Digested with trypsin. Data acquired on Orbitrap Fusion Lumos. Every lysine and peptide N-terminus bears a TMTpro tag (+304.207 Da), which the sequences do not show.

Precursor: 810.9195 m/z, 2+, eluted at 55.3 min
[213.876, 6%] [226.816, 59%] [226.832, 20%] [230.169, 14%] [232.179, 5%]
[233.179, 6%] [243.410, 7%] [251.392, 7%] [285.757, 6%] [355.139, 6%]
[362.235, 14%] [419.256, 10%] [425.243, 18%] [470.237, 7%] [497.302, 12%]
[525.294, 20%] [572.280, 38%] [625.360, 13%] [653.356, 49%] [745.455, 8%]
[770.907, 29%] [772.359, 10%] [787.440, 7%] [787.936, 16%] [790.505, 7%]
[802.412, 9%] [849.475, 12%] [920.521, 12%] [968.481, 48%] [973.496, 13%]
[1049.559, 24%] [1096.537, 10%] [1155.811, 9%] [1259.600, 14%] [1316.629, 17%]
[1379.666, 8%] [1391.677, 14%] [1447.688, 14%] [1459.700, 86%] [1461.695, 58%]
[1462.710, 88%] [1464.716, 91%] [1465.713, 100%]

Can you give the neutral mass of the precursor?
Multiplying (m/z − 1.00728) by 2 gives a neutral mass of 1619.824 Da.

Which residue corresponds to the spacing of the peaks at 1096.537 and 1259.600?
The gap is 163.063, which matches tyrosine (Y), residue mass 163.063.

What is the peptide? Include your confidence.
  GYQPVAEYAYR: 99%

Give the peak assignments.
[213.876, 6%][unassigned] [226.816, 59%][unassigned] [226.832, 20%][unassigned] [230.169, 14%][unassigned] [232.179, 5%][unassigned]
[233.179, 6%][unassigned] [243.410, 7%][unassigned] [251.392, 7%][unassigned] [285.757, 6%][unassigned] [355.139, 6%][unassigned]
[362.235, 14%][b1] [419.256, 10%][unassigned] [425.243, 18%][unassigned] [470.237, 7%][unassigned] [497.302, 12%][a2]
[525.294, 20%][b2] [572.280, 38%][y4] [625.360, 13%][a3] [653.356, 49%][b3] [745.455, 8%][unassigned]
[770.907, 29%][unassigned] [772.359, 10%][y6] [787.440, 7%][unassigned] [787.936, 16%][unassigned] [790.505, 7%][unassigned]
[802.412, 9%][precursor-NH3^2] [849.475, 12%][b5] [920.521, 12%][b6] [968.481, 48%][y8] [973.496, 13%][unassigned]
[1049.559, 24%][b7] [1096.537, 10%][y9] [1155.811, 9%][unassigned] [1259.600, 14%][y10] [1316.629, 17%][unassigned]
[1379.666, 8%][unassigned] [1391.677, 14%][unassigned] [1447.688, 14%][unassigned] [1459.700, 86%][unassigned] [1461.695, 58%][unassigned]
[1462.710, 88%][unassigned] [1464.716, 91%][unassigned] [1465.713, 100%][unassigned]

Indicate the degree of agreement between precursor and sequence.
-1.5 ppm, based on a calculated m/z of 810.9207.

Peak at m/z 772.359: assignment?
m/z 772.359: y6, the last 6 residues (AEYAYR), charge 1+.

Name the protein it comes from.
Phytase-like domain-containing protein (Bd3293, Q6MI76), residues 219 to 229.